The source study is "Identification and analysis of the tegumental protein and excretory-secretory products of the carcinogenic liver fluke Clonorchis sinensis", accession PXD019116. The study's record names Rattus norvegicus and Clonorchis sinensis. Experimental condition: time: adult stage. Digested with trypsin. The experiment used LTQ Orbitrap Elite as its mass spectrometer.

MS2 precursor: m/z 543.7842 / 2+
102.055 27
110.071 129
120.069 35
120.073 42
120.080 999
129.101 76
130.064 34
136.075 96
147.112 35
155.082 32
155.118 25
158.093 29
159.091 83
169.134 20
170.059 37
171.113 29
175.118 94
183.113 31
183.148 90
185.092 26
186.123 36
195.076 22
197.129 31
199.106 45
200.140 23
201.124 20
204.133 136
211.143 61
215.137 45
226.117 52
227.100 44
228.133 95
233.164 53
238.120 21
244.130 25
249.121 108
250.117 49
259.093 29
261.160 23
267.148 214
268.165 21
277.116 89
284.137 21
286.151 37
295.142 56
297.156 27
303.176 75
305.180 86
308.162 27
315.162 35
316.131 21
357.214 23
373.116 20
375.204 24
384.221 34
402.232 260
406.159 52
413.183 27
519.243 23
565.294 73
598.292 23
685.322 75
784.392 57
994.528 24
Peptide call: FFINYPTGK - 99%
Precursor error: -0.7 ppm
Explained intensity: 55%
Observed mass: 1085.554 Da
Stretches of unproven order: I3-N4
Ion assignments:
102.055 27 n/a
110.071 129 n/a
120.069 35 n/a
120.073 42 n/a
120.080 999 imm(F)
129.101 76 y1-H2O
130.064 34 n/a
136.075 96 imm(Y)
147.112 35 y1
155.082 32 n/a
155.118 25 n/a
158.093 29 n/a
159.091 83 n/a
169.134 20 n/a
170.059 37 n/a
171.113 29 internal-PT-CO
175.118 94 n/a
183.113 31 n/a
183.148 90 n/a
185.092 26 n/a
186.123 36 y2-H2O
195.076 22 n/a
197.129 31 n/a
199.106 45 internal-PT
200.140 23 internal-IN-CO
201.124 20 n/a
204.133 136 y2
211.143 61 n/a
215.137 45 n/a
226.117 52 n/a
227.100 44 n/a
228.133 95 internal-IN
233.164 53 internal-FI-CO
238.120 21 n/a
244.130 25 n/a
249.121 108 n/a
250.117 49 n/a
259.093 29 n/a
261.160 23 internal-FI
267.148 214 a2
268.165 21 n/a
277.116 89 n/a
284.137 21 n/a
286.151 37 n/a
295.142 56 b2
297.156 27 n/a
303.176 75 n/a
305.180 86 y3
308.162 27 n/a
315.162 35 n/a
316.131 21 n/a
357.214 23 n/a
373.116 20 n/a
375.204 24 n/a
384.221 34 y4-H2O
402.232 260 y4
406.159 52 n/a
413.183 27 n/a
519.243 23 n/a
565.294 73 y5
598.292 23 n/a
685.322 75 n/a
784.392 57 n/a
994.528 24 n/a